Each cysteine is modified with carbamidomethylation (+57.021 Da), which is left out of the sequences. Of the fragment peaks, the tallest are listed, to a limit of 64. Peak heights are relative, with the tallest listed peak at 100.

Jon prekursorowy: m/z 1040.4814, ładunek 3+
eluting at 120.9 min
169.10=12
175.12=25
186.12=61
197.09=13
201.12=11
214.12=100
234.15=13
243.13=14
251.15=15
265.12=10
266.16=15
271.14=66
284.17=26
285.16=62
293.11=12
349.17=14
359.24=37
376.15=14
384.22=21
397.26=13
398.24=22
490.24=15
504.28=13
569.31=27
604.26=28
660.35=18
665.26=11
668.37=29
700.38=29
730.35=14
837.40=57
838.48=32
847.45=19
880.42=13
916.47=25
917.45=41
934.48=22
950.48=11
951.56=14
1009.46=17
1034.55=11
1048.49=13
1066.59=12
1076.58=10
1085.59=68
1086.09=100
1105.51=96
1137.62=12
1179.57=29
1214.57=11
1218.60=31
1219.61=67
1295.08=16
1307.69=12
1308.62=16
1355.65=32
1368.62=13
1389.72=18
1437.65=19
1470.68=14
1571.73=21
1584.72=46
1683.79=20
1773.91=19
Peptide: NVGLFCGNEELN[Deamidated]SLTDHIGMGAEWDLAR (low); else NVGLFCGN[Deamidated]EELNSLTDHIGMGAEWDLAR (low); else NVGLFCGNEELNSLTDHIGMGAEWDLAR via the M+1 peak (very low)
Protein match: Glucose-1-phosphate adenylyltransferase, GlgD subunit (glgD, D5RDM0)
Position in protein: 53-80
Precursor neutral mass: 3118.422 Da
Identified fragments for the first candidate: 175.12 y1, 359.24 y3, 660.35 y5, 917.45 y8, 1048.49 y9, 1105.51 y10, 1218.60 y11, 1355.65 y12, 1470.68 y13, 1571.73 y14, 1295.08 y23²⁺, 1368.62 y24²⁺, 214.12 b2, 271.14 b3, 384.22 b4, 1437.65 b26²⁺, 197.09 b2-NH3, 186.12 a2

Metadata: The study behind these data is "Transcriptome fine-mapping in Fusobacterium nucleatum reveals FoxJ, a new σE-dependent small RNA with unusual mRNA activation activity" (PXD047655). Species of origin: Fusobacterium nucleatum subsp. nucleatum ATCC 23726. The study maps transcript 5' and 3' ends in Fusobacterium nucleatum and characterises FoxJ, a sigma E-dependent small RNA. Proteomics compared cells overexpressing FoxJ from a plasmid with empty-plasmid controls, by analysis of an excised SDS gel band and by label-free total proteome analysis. The sample: strain: ATCC 23726; material: cells; genome: NZ_CP028109.1. Digest: trypsin. Instrument: Orbitrap Fusion, HCD.